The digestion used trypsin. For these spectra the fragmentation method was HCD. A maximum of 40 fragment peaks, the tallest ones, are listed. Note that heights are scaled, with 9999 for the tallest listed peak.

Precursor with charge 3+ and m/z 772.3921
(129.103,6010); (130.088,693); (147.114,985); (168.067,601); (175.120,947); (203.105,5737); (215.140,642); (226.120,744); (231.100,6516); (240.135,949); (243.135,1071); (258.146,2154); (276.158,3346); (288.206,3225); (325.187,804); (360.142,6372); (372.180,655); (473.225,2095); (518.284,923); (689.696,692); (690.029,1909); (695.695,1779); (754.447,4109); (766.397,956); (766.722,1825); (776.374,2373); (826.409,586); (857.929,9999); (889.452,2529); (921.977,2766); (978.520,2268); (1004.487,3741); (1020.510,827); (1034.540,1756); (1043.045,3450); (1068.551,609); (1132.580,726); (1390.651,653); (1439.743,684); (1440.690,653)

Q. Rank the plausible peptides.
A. TEELKPQVEEKN(deam)LEELEEK
Conf.: high

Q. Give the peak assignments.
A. 147.114: y1, 276.158: y2, 203.105: y3++, 518.284: y4, 776.374: y6, 889.452: y7, 1004.487: y8, 1132.580: y9, 857.929: y14++, 921.977: y15++, 978.520: y16++, 1043.045: y17++, 695.695: y17+++, 231.100: b2, 360.142: b3, 473.225: b4, 1020.510: b17++, 129.103: y1-H2O, 130.088: y1-NH3, 258.146: y2-H2O, 1034.540: y17-NH3++, 826.409: b14-NH3++, 766.397: p-H2O+++, 766.722: p-NH3+++, 215.140: EL-CO internal, 226.120: PQ internal, 243.135: EL internal, 325.187: PQV internal, 372.180: EEL internal